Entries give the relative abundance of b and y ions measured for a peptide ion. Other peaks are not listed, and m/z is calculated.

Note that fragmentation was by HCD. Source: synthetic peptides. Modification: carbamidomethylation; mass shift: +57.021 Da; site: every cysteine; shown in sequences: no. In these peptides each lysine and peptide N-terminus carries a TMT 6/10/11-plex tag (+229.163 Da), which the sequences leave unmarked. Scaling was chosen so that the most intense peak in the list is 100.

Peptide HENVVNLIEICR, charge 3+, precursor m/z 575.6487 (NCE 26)
175.119 4 y1+
305.661 52 b3++
335.150 5 y2+
345.684 4 y5++
355.195 100 b4++
367.229 3 b1+
402.226 2 y6++
404.729 31 b5++
448.234 16 y3+
459.247 2 y7++
461.751 97 b6++
496.272 4 b2+
508.781 1 y8++
518.293 50 b7++
574.835 3 b8++
577.276 70 y4+
610.315 17 b3+
639.356 3 b9++
690.360 67 y5+
709.383 39 b4+
803.444 22 y6+
808.451 20 b5+
917.487 79 y7+
922.494 13 b6+
1016.556 13 y8+
1035.578 8 b7+

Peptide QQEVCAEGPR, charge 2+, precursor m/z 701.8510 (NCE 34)
175.119 12 y1+
272.172 6 y2+
329.193 100 y3+
358.229 41 b1+
458.236 3 y4+
486.287 14 b2+
529.273 4 y5+
615.330 23 b3+
689.304 8 y6+
714.398 20 b4+
788.372 12 y7+
874.429 10 b5+
917.415 6 y8+
945.466 8 b6+
1045.473 13 y9+
1074.509 24 b7+
1131.530 6 b8+
1228.583 2 b9+

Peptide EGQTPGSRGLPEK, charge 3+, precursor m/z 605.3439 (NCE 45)
301.689 11 y3++
359.213 30 b1+
376.276 56 y1+
416.234 22 b2+
464.793 1 y6++
505.318 25 y2+
521.778 9 b8++
544.293 61 b3+
550.288 6 b9++
585.346 10 y9++
602.371 100 y3+
606.830 2 b10++
635.869 2 y10++
645.341 52 b4+
655.357 1 b11++
715.455 7 y4+
719.878 4 b12++
728.409 11 y12++
742.393 1 b5+
772.477 15 y5+
799.415 10 b6+
886.447 8 b7+
1042.548 1 b8+
1099.569 4 b9+
1169.684 7 y9+
1438.749 2 b12+

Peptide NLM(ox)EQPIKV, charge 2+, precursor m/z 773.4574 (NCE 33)
344.213 50 b1+
457.297 40 b2+
475.344 42 y2+
588.428 3 y3+
604.333 15 b3+
685.481 100 y4+
714.918 49 b8++
813.540 26 y5+
861.434 32 b5+
942.582 19 y6+
1071.571 8 b7+
1089.618 8 y7+
1202.702 7 y8+

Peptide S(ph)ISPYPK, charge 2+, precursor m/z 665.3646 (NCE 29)
367.226 1 y4++
376.276 15 y1+
397.169 30 b1+
473.328 100 y2+
510.253 2 b2+
597.285 8 b3+
636.392 10 y3+
733.445 61 y4+
820.477 27 y5+
857.401 11 b5+
933.561 14 y6+

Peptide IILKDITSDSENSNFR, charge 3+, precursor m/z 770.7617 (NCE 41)
175.119 40 y1+
322.187 13 y2+
343.254 89 b1+
436.230 6 y3+
456.338 53 b2+
463.844 12 b4++
521.357 100 b5++
523.262 11 y4+
569.422 23 b3+
577.899 14 b6++
628.423 11 b7++
637.305 26 y5+
671.939 4 b8++
729.453 29 b9++
766.348 5 y6+
772.969 6 b10++
837.490 7 b11++
853.380 60 y7+
871.431 5 y13++
894.511 5 b12++
927.973 6 y14++
938.027 2 b13++
968.407 6 y8+
984.515 8 y15++
1041.707 2 b5+
1055.439 9 y9+
1068.583 3 b15++
1156.487 13 y10+
1269.571 16 y11+
1384.598 6 y12+

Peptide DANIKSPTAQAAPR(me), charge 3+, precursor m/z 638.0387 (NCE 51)
189.135 44 y1+
286.187 24 y2+
314.182 2 y6++
345.197 97 b1+
357.224 8 y3+
416.234 46 b2+
428.262 10 y4+
500.813 28 b5++
530.277 100 b3+
544.329 27 b6++
556.320 3 y5+
592.856 2 b7++
627.357 7 y6+
635.377 2 y10++
643.361 40 b4+
678.898 3 b9++
728.405 4 y7+
742.927 3 b10++
825.458 11 y8+
912.490 7 y9+
1000.619 2 b5+

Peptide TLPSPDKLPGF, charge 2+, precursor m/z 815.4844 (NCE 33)
320.160 15 y3+
331.218 50 b1+
433.245 4 y4+
444.302 78 b2+
501.795 4 y7++
541.355 2 b3+
593.837 6 y9++
599.366 42 b7++
628.387 14 b4+
650.379 4 y10++
655.908 100 b8++
704.434 6 b9++
732.945 12 b10++
790.502 29 y5+
840.466 26 b6+
1002.582 14 y7+
1089.614 3 y8+
1186.667 41 y9+
1197.724 2 b7+
1299.751 7 y10+
1310.808 4 b8+

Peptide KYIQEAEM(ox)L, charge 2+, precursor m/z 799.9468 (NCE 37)
132.102 3 y1+
279.137 16 y2+
408.180 2 y3+
496.321 39 b4++
560.842 96 b5++
587.428 17 b1+
596.361 74 b6++
660.882 100 b7++
734.400 5 b8++
750.491 13 b2+
863.576 12 b3+
991.634 10 b4+
1120.677 13 b5+
1191.714 7 b6+
1320.756 5 b7+

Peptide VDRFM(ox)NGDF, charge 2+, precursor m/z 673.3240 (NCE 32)
166.086 11 y1+
281.113 6 y2+
329.239 6 b1+
374.221 2 b4++
444.266 22 b2+
447.739 5 b5++
452.178 1 y4+
504.760 6 b6++
533.271 5 b7++
590.785 100 b8++
747.435 1 b4+
1017.409 1 y8+